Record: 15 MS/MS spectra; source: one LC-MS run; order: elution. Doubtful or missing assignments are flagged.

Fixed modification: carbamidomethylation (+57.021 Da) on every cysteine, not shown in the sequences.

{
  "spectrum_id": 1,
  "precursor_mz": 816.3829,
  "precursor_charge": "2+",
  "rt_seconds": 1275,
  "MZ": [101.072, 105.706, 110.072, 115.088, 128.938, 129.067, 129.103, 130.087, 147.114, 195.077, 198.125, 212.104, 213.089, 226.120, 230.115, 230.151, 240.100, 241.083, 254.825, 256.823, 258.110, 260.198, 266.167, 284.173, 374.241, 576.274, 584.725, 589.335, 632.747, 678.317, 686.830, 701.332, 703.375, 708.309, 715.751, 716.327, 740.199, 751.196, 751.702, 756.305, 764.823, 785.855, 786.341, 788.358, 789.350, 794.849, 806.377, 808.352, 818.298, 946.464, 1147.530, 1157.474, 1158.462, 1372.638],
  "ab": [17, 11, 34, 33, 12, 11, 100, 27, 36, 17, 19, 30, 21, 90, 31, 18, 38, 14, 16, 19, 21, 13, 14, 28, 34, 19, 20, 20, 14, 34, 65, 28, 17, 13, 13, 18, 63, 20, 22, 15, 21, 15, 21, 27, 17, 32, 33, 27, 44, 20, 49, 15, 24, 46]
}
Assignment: QEPQSNNENSQNLK selected as M+2 (99%)
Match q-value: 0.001
Order not shown by the fragments: Q1-E2, P3-Q4, S5-N6, N7-E8, S10-Q11
Matched peaks: 101.07 a1; 129.10 y1-H2O; 130.09 y1-NH3; 147.11 y1; 230.12 a2; 240.10 b2-H2O; 241.08 b2-NH3; 258.11 b2; 260.20 y2; 374.24 y3; 589.34 y5; 678.32 y12-NH3++; 686.83 y12++; 703.38 y6; 806.38 parent-H2O++; 946.46 y8; 1147.53 y10; 1372.64 y12

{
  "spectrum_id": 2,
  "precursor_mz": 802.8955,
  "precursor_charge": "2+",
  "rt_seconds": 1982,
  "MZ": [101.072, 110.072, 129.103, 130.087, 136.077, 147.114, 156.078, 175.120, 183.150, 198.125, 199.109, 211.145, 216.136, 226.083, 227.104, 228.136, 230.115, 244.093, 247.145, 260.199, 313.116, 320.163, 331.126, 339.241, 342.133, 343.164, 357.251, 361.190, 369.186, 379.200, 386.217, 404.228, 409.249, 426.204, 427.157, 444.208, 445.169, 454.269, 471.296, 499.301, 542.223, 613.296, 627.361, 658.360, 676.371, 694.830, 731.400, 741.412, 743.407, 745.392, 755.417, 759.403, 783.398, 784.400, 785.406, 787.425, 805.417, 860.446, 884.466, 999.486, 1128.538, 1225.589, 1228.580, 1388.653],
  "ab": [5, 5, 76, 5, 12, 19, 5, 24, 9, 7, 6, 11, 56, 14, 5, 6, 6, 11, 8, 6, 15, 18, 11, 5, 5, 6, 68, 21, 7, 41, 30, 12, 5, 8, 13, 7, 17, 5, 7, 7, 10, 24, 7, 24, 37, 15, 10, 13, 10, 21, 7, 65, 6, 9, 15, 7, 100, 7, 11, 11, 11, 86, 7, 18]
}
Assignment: SKYPEDEQQLPNR selected as M+1 (99%)
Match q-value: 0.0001
Order not shown by the fragments: S1-K2, P11-N12
Matched peaks: 101.07 imm(Q); 136.08 imm(Y); 175.12 y1; 198.13 b2-H2O; 199.11 b2-NH3; 216.14 b2; 342.13 internal PED; 361.19 b3-H2O; 369.19 y3-NH3; 379.20 b3; 386.22 y3; 499.30 y4; 613.30 y10++; 627.36 y5; 694.83 y11++; 755.42 y6; 884.47 y7; 999.49 y8; 1128.54 y9; 1225.59 y10; 1388.65 y11

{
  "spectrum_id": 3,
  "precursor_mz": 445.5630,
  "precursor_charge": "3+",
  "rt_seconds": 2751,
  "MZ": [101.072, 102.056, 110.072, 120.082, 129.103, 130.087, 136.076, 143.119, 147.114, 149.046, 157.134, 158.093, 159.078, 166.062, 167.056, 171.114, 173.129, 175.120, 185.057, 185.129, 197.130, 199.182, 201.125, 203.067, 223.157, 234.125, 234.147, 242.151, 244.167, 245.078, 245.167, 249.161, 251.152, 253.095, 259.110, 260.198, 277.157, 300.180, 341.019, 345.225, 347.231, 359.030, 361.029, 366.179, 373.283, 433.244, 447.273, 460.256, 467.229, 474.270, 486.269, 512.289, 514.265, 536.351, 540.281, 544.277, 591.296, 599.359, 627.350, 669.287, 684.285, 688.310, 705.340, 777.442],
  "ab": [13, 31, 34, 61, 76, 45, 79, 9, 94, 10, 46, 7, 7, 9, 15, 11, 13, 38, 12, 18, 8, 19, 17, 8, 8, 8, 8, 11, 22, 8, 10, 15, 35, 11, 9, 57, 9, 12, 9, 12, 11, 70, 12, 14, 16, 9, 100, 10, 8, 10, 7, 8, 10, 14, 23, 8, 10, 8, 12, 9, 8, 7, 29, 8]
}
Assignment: LHDTSDEYIIK selected as M+1 (99%)
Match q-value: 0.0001
Order not shown by the fragments: L1-H2, S5-D6
Matched peaks: 102.06 imm(E); 110.07 imm(H); 129.10 y1-H2O; 130.09 y1-NH3; 136.08 imm(Y); 147.11 y1; 223.16 a2; 251.15 b2; 260.20 y2; 366.18 b3; 373.28 y3; 467.23 b4; 536.35 y4; 669.29 b6

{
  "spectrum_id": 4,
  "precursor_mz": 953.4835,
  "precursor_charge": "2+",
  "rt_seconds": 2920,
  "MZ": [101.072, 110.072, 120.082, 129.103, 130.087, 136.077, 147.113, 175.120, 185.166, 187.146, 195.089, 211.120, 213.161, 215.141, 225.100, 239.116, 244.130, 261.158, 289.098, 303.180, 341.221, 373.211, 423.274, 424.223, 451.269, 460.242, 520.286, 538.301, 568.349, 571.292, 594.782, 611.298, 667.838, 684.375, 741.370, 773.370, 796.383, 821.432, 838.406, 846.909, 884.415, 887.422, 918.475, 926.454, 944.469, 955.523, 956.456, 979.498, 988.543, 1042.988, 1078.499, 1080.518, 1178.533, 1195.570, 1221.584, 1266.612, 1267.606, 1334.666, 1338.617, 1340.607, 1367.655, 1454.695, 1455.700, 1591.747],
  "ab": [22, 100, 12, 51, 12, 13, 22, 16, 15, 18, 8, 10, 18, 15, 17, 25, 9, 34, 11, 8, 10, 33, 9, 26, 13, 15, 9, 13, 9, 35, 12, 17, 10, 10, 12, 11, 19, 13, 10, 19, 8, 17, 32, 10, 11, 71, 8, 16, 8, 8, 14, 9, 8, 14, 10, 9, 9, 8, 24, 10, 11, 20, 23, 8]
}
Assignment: VLTHSTATDGTHIFYNK selected as M+1 (99%)
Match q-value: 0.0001
Order not shown by the fragments: V1-L2, T8-D9, G10-T11
Matched peaks: 110.07 imm(H); 120.08 imm(F); 129.10 y1-H2O; 130.09 y1-NH3; 136.08 imm(Y); 147.11 y1; 185.17 a2; 187.15 internal LT-CO; 211.12 internal TH-CO; 213.16 b2; 215.14 internal LT; 225.10 internal HS; 239.12 internal TH; 244.13 y2-NH3; 261.16 y2; 423.27 a4; 424.22 y3; 451.27 b4; 520.29 b5-H2O; 538.30 b5; 571.29 y4; 611.30 b12++; 667.84 b13++; 684.38 y5; 741.37 b14++; 796.38 y14++; 821.43 y6; 838.41 y15-NH3++; 846.91 y15++; 926.45 b9; 944.47 parent-NH3++; 979.50 y8; 1178.53 y10-NH3; 1195.57 y10; 1221.58 b12; 1266.61 y11; 1267.61 y11 iso1; 1334.67 b13; 1367.66 y12; 1454.70 y13; 1455.70 y13 iso1; 1591.75 y14

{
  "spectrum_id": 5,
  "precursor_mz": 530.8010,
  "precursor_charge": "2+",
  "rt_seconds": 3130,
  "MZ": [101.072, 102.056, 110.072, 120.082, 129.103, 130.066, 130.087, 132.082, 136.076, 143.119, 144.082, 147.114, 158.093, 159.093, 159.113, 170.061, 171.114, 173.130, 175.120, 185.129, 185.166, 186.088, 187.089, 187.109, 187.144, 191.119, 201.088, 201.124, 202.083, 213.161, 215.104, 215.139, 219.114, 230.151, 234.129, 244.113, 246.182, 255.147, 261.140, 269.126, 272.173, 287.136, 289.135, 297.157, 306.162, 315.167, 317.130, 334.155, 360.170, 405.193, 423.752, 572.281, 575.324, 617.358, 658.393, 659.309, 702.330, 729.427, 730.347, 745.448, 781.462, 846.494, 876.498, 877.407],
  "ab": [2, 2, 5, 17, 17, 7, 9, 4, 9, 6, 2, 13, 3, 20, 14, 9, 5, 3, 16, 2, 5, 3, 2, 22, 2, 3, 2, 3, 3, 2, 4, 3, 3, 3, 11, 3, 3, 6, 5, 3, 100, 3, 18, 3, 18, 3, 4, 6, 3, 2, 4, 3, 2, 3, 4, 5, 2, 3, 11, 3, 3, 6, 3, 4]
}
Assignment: DVTKEELVK (90%)
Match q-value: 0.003
Order not shown by the fragments: D1-V2
Matched peaks: 102.06 imm(E); 129.10 y1-H2O; 130.09 y1-NH3; 147.11 y1; 187.11 a2; 215.10 b2; 246.18 y2; 423.75 y7++; 617.36 y5; 702.33 b6; 745.45 y6; 846.49 y7

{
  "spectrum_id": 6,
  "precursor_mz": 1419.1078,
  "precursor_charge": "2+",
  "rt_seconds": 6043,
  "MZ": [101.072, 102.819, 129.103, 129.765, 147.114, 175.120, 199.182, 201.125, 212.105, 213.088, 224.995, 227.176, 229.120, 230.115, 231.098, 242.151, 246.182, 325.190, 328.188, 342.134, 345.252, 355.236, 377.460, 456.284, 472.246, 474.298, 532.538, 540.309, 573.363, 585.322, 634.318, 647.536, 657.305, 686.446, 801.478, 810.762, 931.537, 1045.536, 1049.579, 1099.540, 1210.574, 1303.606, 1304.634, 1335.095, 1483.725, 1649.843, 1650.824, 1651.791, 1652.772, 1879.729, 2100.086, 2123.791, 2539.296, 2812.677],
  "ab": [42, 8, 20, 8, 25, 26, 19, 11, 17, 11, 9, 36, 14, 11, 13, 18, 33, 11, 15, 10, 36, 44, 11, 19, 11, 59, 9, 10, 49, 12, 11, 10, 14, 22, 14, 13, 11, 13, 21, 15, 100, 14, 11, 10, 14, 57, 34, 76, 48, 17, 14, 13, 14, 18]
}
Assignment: ILQTEEDEDDDDDEEDEDIVEVVK selected as M+1 (99%)
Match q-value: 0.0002
Order not shown by the fragments: E6-E15, D16-E17
Matched peaks: 101.07 imm(Q); 129.10 y1-H2O; 147.11 y1; 199.18 a2; 227.18 b2; 246.18 y2; 328.19 internal DIV; 345.25 y3; 355.24 b3; 456.28 b4; 472.25 internal LQTE; 474.30 y4; 573.36 y5; 585.32 b5; 686.45 y6; 801.48 y7; 1045.54 y9

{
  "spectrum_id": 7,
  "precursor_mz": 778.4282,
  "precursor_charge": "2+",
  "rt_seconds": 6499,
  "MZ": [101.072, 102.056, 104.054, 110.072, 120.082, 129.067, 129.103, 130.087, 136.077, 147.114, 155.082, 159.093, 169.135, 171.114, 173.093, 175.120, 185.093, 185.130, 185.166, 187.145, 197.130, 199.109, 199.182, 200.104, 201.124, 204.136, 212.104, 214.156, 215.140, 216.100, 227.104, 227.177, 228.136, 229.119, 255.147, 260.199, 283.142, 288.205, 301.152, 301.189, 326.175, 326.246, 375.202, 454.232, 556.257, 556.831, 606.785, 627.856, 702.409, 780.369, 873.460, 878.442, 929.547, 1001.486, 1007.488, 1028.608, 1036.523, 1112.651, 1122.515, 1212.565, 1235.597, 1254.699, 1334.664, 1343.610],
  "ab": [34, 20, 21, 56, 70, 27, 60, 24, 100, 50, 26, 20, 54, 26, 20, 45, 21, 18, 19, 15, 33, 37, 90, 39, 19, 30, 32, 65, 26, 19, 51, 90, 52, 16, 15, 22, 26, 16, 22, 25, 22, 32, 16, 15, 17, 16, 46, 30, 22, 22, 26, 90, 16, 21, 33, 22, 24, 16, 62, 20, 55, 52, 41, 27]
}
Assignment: AGATPEVQVVDEVLK selected as M+1 (99%)
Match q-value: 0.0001
Order not shown by the fragments: A1-G2, P5-E6, V7-V9, V10-V13
Matched peaks: 101.07 a2; 102.06 imm(E); 129.07 b2; 129.10 y1-H2O; 130.09 y1-NH3; 147.11 y1; 200.10 b3; 260.20 y2; 283.14 b4-H2O; 301.15 b4; 627.86 y11++; 702.41 y6; 1028.61 y9; 1254.70 y11

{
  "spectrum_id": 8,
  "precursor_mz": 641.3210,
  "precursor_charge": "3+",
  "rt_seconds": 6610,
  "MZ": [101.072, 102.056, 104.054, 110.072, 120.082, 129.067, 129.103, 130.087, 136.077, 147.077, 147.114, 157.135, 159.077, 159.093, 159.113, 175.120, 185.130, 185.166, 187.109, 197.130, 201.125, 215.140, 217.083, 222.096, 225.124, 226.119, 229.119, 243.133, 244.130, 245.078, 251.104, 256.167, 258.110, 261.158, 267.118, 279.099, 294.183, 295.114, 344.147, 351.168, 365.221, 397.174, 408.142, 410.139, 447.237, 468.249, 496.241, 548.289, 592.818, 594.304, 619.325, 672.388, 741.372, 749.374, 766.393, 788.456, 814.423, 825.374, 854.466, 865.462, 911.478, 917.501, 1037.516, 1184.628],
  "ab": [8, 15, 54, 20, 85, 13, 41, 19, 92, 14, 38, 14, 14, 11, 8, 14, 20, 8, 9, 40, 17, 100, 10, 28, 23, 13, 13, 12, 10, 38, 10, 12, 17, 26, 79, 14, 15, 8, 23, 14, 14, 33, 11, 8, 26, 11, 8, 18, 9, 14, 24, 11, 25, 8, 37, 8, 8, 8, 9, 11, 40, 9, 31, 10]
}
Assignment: MYDEVVFDHLHAVAFK selected as M+1 (90%)
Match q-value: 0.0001
Order not shown by the fragments: M1-Y2, E4-V6, F7-L10, H11-V13
Matched peaks: 102.06 imm(E); 104.05 imm(M); 110.07 imm(H); 120.08 imm(F); 129.10 y1-H2O; 130.09 y1-NH3; 136.08 imm(Y); 147.11 y1; 267.12 a2; 294.18 y2; 295.11 b2; 344.15 internal DEV; 365.22 y3; 408.14 internal YDE; 410.14 b3; 592.82 y10++; 672.39 y6; 1184.63 y10

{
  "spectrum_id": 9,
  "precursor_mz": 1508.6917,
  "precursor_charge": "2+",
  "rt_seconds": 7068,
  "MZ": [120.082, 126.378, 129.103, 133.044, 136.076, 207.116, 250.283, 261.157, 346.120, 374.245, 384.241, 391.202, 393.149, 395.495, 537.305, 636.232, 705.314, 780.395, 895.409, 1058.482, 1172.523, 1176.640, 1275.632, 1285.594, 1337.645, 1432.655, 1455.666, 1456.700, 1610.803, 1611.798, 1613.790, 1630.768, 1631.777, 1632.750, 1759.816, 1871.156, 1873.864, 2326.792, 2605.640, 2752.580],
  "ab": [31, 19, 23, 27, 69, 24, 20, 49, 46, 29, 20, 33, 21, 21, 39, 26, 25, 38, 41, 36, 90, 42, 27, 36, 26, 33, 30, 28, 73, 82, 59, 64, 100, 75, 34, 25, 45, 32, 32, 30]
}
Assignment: YAVGYCGQEIDQPTFINYDNEYLNK selected as M+2 (98%)
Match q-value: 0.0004
Order not shown by the fragments: Y1-G4, Y5-I10, D11-Q12, P13-T14, N20-E21, N24-K25
Matched peaks: 120.08 imm(F); 129.10 y1-H2O; 133.04 imm(C(cam)); 136.08 imm(Y); 207.12 a2; 261.16 y2; 346.12 internal CGQ; 374.25 y3; 391.20 b4; 537.31 y4; 780.40 y6; 895.41 y7; 1058.48 y8; 1172.52 y9; 1285.59 y10; 1432.66 y11; 1630.77 y13; 1631.78 y13 iso1; 1873.86 y15

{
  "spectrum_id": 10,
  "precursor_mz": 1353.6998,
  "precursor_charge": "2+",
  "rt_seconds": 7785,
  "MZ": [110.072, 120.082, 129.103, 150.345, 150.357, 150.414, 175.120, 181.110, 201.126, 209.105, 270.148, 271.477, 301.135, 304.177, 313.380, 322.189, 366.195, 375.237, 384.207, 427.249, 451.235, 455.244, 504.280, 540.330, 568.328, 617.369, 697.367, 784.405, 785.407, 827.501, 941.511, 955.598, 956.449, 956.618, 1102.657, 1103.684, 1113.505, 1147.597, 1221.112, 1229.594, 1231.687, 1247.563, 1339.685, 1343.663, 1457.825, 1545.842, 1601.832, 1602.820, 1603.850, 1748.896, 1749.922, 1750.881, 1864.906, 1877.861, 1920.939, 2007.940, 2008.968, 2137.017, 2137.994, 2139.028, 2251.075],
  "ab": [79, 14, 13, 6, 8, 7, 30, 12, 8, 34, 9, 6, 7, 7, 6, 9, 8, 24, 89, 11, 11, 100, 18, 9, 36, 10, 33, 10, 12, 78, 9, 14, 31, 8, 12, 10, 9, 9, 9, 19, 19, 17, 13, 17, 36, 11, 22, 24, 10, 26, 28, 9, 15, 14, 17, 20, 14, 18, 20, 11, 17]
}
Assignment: VFHAIESGDFGSPEEFKPLIESIR selected as M+2 (99%)
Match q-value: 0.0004
Order not shown by the fragments: V1-F2, G8-D9, G11-S12, P13-E14, P18-L19, S22-I23
Matched peaks: 110.07 imm(H); 120.08 imm(F); 175.12 y1; 181.11 internal HA-CO; 201.13 internal SI; 209.11 internal HA; 322.19 internal HAI; 366.20 b3-H2O; 375.24 y3; 384.21 b3; 427.25 a4; 451.24 internal HAIE; 455.24 b4; 504.28 y4; 540.33 a5; 568.33 b5; 617.37 y5; 697.37 b6; 784.41 b7; 785.41 b7 iso1; 827.50 y7; 955.60 y8; 956.45 b9; 1102.66 y9; 1221.11 y22-NH3++; 1229.59 y22++; 1231.69 y10; 1247.56 b12; 1343.66 parent-H2O++; 1457.83 y12; 1601.83 y14; 1748.90 y15; 1877.86 b17; 1920.94 y17; 2137.02 y19

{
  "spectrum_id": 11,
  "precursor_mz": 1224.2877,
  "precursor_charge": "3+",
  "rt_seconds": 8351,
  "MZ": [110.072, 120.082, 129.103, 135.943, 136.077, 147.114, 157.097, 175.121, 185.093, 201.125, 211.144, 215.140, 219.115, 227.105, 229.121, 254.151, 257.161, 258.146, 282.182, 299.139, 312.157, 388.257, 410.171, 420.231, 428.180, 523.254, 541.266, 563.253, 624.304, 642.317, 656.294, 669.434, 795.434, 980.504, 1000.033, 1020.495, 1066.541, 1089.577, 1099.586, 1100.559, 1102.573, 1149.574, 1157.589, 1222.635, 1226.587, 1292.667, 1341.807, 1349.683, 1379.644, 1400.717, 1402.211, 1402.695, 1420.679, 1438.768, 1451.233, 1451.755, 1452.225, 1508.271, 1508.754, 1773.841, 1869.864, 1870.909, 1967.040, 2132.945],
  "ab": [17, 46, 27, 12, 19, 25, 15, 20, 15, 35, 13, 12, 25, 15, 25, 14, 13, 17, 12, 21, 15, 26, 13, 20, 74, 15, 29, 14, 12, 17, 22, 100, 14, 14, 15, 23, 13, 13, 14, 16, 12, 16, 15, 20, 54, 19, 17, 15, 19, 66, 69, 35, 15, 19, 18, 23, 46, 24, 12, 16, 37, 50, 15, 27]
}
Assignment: DLPSNELTPMMQLAYGNSLRPTSSGGAPDPALLQK selected as M+1 (90%)
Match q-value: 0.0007
Order not shown by the fragments: D1-L2, P3-E6, P9-L13, A14-R20, P21-D29, P30-L32, L33-Q34
Matched peaks: 129.10 y1-H2O; 136.08 imm(Y); 147.11 y1; 201.13 a2; 229.12 b2; 257.16 y2-H2O; 258.15 y2-NH3; 282.18 internal PAL; 299.14 internal PSN; 388.26 y3; 428.18 internal PSNE; 541.27 internal PSNEL; 642.32 internal PSNELT; 656.29 b6; 669.43 y6; 1100.56 y22++; 1222.64 y13-H2O; 1400.72 y27++; 1438.77 y15; 1451.23 y28++

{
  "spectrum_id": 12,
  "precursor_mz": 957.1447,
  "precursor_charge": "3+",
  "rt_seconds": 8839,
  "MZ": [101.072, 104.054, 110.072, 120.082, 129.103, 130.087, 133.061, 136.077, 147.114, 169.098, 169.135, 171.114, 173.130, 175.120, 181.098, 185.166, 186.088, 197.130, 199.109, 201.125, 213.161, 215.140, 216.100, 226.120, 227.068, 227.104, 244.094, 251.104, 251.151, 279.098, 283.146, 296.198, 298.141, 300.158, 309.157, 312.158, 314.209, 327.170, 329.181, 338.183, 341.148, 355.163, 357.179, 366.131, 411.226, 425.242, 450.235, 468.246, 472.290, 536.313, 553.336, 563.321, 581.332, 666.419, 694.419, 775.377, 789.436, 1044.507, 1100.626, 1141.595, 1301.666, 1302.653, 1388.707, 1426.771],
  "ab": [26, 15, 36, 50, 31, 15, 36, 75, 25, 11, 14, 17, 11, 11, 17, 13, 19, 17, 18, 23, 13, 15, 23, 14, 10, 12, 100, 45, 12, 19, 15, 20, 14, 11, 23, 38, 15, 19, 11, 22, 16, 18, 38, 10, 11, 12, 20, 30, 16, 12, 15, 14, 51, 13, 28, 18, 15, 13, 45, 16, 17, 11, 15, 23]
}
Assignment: DYSPVDLSTYETAPTQPTLSLDDLVK selected as M+1 (60%); something unlisted (40%)
Matched peaks: 101.07 imm(Q); 129.10 y1-H2O; 130.09 y1-NH3; 136.08 imm(Y); 147.11 y1; 251.10 a2; 279.10 b2; 366.13 b3; 789.44 y7; 1100.63 y10; 1426.77 y13

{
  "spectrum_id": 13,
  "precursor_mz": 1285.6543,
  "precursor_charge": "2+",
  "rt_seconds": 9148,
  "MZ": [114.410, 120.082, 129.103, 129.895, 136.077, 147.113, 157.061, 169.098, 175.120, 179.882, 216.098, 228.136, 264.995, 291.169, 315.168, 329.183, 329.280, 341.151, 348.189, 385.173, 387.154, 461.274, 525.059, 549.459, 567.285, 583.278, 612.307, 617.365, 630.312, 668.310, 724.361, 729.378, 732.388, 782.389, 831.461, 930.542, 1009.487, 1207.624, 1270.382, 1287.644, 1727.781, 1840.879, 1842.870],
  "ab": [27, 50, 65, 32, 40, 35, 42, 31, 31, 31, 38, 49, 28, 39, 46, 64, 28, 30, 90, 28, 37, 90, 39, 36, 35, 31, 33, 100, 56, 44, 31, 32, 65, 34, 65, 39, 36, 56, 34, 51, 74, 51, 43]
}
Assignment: SDVTNLVINNEYYNVVDGVLGSGK selected as M+1 (85%); something unlisted (15%)
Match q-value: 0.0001
Order not shown by the fragments: S1-L6, I8-Y12, Y13-N14, G18-V19, S22-G23
Matched peaks: 129.10 y1-H2O; 136.08 imm(Y); 147.11 y1; 216.10 internal TN; 228.14 internal NL; 291.17 y3; 315.17 internal VTN; 329.18 internal TNL; 348.19 y4; 385.17 b4-H2O; 461.27 y5; 612.31 b6-H2O; 617.37 y7; 630.31 b6; 729.38 b7; 732.39 y8; 831.46 y9; 930.54 y10; 1207.62 y12

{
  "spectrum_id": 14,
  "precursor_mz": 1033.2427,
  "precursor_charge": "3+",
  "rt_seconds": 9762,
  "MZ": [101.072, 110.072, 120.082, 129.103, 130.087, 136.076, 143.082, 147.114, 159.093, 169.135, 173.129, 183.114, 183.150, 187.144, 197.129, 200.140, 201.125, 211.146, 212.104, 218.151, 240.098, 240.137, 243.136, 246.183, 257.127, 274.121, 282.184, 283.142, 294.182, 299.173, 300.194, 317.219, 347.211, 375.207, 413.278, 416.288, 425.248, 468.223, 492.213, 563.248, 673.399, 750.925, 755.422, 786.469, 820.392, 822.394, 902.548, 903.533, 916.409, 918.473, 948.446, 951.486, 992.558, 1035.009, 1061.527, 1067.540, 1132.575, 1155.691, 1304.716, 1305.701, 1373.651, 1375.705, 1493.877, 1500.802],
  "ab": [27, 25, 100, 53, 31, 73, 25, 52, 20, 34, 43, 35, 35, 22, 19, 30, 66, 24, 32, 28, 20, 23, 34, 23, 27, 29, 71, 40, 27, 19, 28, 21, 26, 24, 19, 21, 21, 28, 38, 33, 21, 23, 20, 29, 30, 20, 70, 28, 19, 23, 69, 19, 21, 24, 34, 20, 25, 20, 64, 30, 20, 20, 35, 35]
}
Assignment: LGGFIGNLYPNANALSPIQQQLLEQGLVK selected as M+2 (85%); something unlisted (15%)
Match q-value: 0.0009
Order not shown by the fragments: L1-F4, G6-S16, P17-Q19, Q20-L22, E24-Q25, G26-L27
Matched peaks: 101.07 imm(Q); 120.08 imm(F); 129.10 y1-H2O; 130.09 y1-NH3; 136.08 imm(Y); 147.11 y1; 200.14 a3; 246.18 y2; 257.13 internal ANA; 283.14 internal PNA; 299.17 internal NAL; 347.21 a4; 375.21 b4; 416.29 y4; 468.22 internal PNANA; 673.40 y6; 755.42 b8-NH3; 786.47 y7; 918.47 b9-NH3; 1155.69 y10; 1304.72 y24++; 1493.88 y13

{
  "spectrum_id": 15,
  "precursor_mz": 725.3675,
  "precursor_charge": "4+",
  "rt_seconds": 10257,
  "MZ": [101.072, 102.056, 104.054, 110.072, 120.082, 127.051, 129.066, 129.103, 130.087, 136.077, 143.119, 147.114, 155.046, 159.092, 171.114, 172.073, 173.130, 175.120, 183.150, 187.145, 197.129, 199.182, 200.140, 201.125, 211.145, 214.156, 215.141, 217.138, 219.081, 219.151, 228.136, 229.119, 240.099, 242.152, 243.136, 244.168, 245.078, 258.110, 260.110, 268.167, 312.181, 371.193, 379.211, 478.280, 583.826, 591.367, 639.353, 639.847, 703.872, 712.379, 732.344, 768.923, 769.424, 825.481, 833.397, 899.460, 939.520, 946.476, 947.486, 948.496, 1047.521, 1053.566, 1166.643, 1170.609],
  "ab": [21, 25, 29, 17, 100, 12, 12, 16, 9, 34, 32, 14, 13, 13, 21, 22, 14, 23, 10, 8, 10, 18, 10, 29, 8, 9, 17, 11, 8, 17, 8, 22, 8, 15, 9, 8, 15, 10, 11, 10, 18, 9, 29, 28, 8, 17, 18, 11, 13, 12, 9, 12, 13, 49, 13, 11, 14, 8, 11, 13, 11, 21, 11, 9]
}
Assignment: GNESMIIDEMQLLEQLNNPHIVGFR selected as M+1 (98%)
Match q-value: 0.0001
Order not shown by the fragments: E3-L12, E14-Q15, P19-H20, G23-F24
Matched peaks: 101.07 imm(Q); 102.06 imm(E); 104.05 imm(M); 110.07 imm(H); 120.08 imm(F); 155.05 b2-NH3; 172.07 b2; 175.12 y1; 200.14 internal LN-CO; 201.13 internal ID-CO; 214.16 internal QL-CO; 215.14 internal LE-CO; 219.08 internal SM; 228.14 internal LN; 229.12 internal ID; 240.10 internal EQ-H2O; 242.15 internal QL; 243.14 internal LE; 245.08 internal DE; 258.11 internal EQ; 260.11 internal MQ; 371.19 internal LEQ; 379.21 y3; 478.28 y4; 583.83 y10++; 591.37 y5; 639.35 y11-NH3++; 703.87 y12-NH3++; 712.38 y12++; 768.92 y13++; 769.42 y13++ iso1; 825.48 y7; 939.52 y8; 947.49 y24+++; 1053.57 y9; 1166.64 y10

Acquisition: The specimen is from Candida albicans. Experimental condition: material: isolated mitochondria; extract: FASP trypsin digest. The protein sample was treated with trypsin for digestion. Instrument and fragmentation method: LTQ Orbitrap Elite, HCD.